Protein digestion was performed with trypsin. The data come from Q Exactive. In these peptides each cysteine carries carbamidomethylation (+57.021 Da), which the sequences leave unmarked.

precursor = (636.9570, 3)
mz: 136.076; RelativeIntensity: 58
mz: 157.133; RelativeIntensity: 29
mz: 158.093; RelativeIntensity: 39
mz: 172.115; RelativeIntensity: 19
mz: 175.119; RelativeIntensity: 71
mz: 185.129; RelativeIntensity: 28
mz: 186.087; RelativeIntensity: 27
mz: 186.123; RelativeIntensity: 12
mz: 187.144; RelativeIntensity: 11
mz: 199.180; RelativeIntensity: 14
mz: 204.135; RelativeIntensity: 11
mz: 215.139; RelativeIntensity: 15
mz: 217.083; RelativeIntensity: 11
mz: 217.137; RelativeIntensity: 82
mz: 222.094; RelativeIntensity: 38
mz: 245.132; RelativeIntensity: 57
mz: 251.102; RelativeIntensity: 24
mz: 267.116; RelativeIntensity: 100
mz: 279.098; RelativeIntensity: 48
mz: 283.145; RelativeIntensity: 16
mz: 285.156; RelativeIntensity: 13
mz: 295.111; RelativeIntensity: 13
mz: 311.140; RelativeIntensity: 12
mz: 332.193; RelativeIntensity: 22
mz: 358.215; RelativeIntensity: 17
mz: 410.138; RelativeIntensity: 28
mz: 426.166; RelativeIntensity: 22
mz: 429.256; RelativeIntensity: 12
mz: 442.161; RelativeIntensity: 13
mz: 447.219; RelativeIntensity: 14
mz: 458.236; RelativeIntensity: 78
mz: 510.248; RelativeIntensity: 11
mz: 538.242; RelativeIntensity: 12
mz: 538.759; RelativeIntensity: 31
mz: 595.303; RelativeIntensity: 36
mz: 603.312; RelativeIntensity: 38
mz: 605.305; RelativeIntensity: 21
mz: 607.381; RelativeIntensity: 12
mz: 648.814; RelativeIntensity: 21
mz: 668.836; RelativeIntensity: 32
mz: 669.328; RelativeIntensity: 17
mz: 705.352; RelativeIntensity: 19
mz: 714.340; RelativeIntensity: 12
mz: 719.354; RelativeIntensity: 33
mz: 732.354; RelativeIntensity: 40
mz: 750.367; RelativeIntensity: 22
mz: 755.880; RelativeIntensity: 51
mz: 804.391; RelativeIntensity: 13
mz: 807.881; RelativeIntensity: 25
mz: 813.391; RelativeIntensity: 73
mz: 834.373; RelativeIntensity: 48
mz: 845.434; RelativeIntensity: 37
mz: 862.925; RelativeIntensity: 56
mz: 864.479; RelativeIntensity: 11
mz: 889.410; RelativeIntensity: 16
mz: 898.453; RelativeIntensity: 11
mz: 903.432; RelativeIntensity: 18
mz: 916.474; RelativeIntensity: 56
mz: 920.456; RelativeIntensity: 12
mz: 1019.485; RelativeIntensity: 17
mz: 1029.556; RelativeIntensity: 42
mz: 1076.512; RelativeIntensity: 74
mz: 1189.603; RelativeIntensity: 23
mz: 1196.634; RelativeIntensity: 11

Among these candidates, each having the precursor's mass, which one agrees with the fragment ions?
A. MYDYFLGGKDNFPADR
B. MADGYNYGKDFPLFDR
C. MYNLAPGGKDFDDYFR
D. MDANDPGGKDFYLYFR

Candidate A: MYDYFLGGKDNFPADR. Match counts for b and y ions: 17 for A, 2 for B, 4 for C and 2 for D.

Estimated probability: 99%
Fragment assignments: Y immonium = 136.076, y1-NH3 = 158.093, y1 = 175.119, int(GK) = 186.123, int(YD-CO) = 251.102, a2 = 267.116, int(YD) = 279.098, int(YF-CO) = 283.145, b2 = 295.111, int(YF) = 311.140, b3 = 410.138, int(DYF) = 426.166, int(YDY) = 442.161, y4 = 458.236, y9 2+ = 510.248, y10 2+ = 538.759, y11 2+ = 595.303, y5 = 605.305, y12 2+ = 668.836, y6 = 719.354, y13 2+ = 750.367, y14 2+ = 807.881, y7 = 834.373, y15 2+ = 889.410, y9 = 1019.485, y10 = 1076.512, y11 = 1189.603